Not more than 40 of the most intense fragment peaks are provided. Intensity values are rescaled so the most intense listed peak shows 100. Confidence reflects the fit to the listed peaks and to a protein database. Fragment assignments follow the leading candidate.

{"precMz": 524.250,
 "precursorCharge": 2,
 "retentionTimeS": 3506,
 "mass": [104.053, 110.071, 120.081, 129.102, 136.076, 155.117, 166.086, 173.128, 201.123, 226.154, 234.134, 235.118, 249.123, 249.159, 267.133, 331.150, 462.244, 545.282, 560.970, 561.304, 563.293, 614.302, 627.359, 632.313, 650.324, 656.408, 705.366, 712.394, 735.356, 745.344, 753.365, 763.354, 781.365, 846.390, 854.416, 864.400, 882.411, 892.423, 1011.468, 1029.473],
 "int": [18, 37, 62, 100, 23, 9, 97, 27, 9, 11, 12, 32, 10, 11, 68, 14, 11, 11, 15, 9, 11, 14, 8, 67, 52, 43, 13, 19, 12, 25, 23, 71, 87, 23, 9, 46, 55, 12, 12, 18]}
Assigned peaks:
m/z 166.086: y1 +F
m/z 267.133: y2 +T
m/z 235.118: b2 +HP
m/z 462.244: b4 +NL
m/z 563.293: b5 +T
m/z 650.324: b6 +S
m/z 781.365: b7 +M
m/z 882.411: b8 +T
m/z 249.123: y2-H2O
m/z 892.423: y8-H2O
m/z 331.150: b3-H2O
m/z 545.282: b5-H2O
m/z 632.313: b6-H2O
m/z 763.354: b7-H2O
m/z 864.400: b8-H2O
m/z 753.365: a7
m/z 854.416: a8
m/z 104.053: Imm-M
m/z 110.071: Imm-H
m/z 120.081: Imm-F
Top hit: HPNLTSMTF
Confidence: secure, 99%
Modified residues: none
Theoretical neutral mass: 1046.4855 Da
Protein: Leucyl-cystinyl aminopeptidase (LNPEP, Q9UIQ6)
Position in protein: 182-190
Neutral mass: 1046.485 Da
Order not shown by the fragments: H1-P2, N3-L4

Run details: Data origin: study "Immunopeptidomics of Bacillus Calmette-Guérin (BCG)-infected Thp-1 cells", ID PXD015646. Sample conditions: organism: Homo sapiens infected with Mycobacterium bovis BCG; strain: THP-1; material: macrophage-like cells (PMA-differentiated); treatment: infection with BCG-GFP; extract: HLA class I-bound peptides (W6/32 immunoprecipitation); fraction: pooled even HPLC fractions. The spectra come from peptides that were not subjected to protease digestion. Which instrument? Orbitrap Fusion Lumos.